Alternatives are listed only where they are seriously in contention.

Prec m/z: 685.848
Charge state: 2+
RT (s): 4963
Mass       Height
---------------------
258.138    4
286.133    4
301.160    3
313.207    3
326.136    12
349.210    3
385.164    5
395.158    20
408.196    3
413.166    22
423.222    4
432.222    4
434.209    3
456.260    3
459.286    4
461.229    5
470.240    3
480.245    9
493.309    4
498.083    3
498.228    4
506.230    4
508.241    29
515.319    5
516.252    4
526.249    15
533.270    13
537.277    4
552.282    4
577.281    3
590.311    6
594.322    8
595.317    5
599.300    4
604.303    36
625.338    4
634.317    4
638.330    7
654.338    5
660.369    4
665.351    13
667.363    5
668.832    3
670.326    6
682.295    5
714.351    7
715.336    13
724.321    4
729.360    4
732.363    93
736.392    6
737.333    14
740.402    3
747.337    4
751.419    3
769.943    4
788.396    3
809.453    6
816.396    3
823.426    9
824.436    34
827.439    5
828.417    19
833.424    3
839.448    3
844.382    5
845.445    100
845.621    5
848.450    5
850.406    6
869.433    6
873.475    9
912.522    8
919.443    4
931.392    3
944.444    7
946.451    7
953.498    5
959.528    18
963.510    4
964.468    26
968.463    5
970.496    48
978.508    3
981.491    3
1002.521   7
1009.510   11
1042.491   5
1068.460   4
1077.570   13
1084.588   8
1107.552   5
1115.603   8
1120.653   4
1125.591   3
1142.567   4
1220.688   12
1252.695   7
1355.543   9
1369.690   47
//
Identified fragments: 326.14: b3+, 395.16: b4-H2O+, 413.17: b4+, 423.22: y7++, 432.22: y3+, 508.24: b5-H2O+, 526.25: b5+, 533.27: y4+, 604.30: y5+, 714.35: y6-H2O+, 715.34: y6-NH3+, 732.36: y6+, 827.44: y7-H2O+, 828.42: y7-NH3+, 845.45: y7+, 1142.57: y10-H2O+
Proposed peptide: LN[Ammonia-loss]DSILQATEQR
Confidence: 70%

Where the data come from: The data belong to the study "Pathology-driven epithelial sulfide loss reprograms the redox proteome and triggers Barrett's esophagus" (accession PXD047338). Sample species: Homo sapiens. Sample details: material: esophageal biopsy. Digested with trypsin. The mass spectrometer used for acquisition was timsTOF Pro 2.